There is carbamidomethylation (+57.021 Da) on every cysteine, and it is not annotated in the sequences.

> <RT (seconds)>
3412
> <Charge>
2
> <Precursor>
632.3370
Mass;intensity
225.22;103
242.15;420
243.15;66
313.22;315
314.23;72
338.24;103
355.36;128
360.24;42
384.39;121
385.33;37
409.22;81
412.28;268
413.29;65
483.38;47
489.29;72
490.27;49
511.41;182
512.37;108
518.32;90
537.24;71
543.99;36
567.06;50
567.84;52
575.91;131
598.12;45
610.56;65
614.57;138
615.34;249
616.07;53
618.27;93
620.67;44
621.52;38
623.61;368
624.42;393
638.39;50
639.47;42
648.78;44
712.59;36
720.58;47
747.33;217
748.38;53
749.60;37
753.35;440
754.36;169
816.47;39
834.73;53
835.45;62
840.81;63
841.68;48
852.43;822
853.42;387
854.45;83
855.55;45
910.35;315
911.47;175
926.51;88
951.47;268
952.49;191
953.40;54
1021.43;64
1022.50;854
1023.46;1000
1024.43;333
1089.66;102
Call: LQAVVDTQAYR (confidence 99%)
Chemical formula: C55H90N16O18
Monoisotopic mass: 1262.6619 Da
Precursor mass error: -1.9 ppm
Matched intensity: 54%
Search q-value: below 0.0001
Assignments: 225.22 b2-NH3 | 242.15 b2 | 313.22 b3 | 338.24 y2 | 409.22 y3 | 412.28 b4 | 413.29 b4 isotope | 483.38 a5 | 511.41 b5 | 537.24 y4 | 575.91 y10++ | 623.61 precursor-H2O++ | 638.39 y5 | 753.35 y6 | 754.36 y6 isotope | 835.45 y7-NH3 | 852.43 y7 | 853.42 y7 isotope | 926.51 b9 | 951.47 y8 | 952.49 y8 isotope | 1022.50 y9 | 1089.66 b10

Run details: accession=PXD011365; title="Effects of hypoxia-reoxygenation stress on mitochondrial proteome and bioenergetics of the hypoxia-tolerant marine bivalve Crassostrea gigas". The sample was obtained from Magallana gigas. The sample: material: gill mitochondria; extract: phosphoprotein-enriched mitochondrial proteins. Peptides were produced with trypsin as the protease. How were the ions fragmented? By CID. Fragment m/z values are accurate only to about 0.5.